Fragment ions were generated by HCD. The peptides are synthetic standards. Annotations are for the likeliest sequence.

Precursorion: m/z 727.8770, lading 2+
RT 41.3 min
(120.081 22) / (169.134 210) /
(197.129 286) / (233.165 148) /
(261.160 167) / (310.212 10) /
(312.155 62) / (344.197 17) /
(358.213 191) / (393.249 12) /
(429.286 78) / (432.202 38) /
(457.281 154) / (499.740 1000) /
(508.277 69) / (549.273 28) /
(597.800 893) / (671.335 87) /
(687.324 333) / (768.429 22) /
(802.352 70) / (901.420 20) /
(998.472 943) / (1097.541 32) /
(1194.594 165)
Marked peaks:
y3 +PC[+57.0215]R: 432.202
y6 +PGT: 687.324
y7 +D: 802.352
y8 +V: 901.420
y9 +P: 998.472
y9^2+: 499.740
y10 +V: 1097.541
y10^2+: 549.273
y11 +P: 1194.594
y11^2+: 597.800
y12^2+ +F: 671.335
b2 +LF: 261.160
b3 +P: 358.213
b4 +V: 457.281
b7 +PVD: 768.429
a2: 233.165
a4: 429.286
PV-CO internal: 169.134
PV internal: 197.129
PVD internal: 312.155
FPV internal: 344.197
PVPV internal: 393.249
PVPVD internal: 508.277
imm. F: 120.081
Proposed sequence: LFPVPVDPGTPC[+57.0215]R (confidence 0.99)
Modified residues: carbamidomethylation on C12; Chemical formula: C66H103N17O18S; Precursor mass error: +0.5 ppm; Matched intensity: 100%; Bonds covered: 8 of 12; Observed mass: 1453.739 Da; Stretches of unproven order: P8-T10, P11-R13